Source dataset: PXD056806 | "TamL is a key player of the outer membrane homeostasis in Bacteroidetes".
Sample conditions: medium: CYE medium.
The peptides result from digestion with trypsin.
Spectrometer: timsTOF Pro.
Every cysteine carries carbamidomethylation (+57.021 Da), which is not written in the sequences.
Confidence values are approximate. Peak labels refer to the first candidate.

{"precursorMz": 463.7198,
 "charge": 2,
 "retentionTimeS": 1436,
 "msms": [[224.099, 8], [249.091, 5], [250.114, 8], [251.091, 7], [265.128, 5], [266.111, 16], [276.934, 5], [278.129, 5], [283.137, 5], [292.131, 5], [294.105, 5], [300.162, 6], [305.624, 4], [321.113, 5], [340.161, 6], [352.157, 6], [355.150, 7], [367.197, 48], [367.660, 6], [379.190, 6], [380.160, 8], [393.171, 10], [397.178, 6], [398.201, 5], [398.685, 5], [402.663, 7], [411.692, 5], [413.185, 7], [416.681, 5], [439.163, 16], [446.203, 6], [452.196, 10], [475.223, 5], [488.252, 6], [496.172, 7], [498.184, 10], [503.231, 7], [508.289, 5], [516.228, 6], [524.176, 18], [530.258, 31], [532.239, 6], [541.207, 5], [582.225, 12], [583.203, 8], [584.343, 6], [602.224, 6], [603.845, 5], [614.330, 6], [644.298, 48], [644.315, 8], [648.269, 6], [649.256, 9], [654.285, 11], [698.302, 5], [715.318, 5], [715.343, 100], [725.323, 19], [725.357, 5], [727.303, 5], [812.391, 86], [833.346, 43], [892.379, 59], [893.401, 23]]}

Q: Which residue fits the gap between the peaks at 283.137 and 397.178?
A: The two peaks differ by 114.041; this matches asparagine (N), residue mass 114.043.

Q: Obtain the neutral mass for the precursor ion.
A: Multiplying (m/z − 1.00728) by 2 gives a neutral mass of 925.425 Da.

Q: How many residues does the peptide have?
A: 8 residues in total.

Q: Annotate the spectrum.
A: [(367.20, "y3 +GYK"), (530.26, "y4 +Y"), (644.30, "y5 +N"), (715.34, "y6 +A"), (812.39, "y7 +P"), (283.14, "b3 +NPA"), (397.18, "b4 +N"), (698.30, "y6-NH3"), (265.13, "b3-H2O"), (266.11, "b3-NH3"), (380.16, "b4-NH3"), (446.20, "PANY internal")]

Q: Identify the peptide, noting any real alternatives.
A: NPANYGYK (99%)

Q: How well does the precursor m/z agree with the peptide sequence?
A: The expected m/z is 463.7220, making the error -4.7 ppm.

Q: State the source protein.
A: Starch-binding associating with outer membrane (SAMN05444388_102377, A0A1M5J402), residues 352 to 359 (shared; other genes: 1).

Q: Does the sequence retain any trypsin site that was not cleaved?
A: Missed sites: 0.

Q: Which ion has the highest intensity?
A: Peak m/z 715.343 -> y6: the last 6 residues (ANYGYK), charge 1+.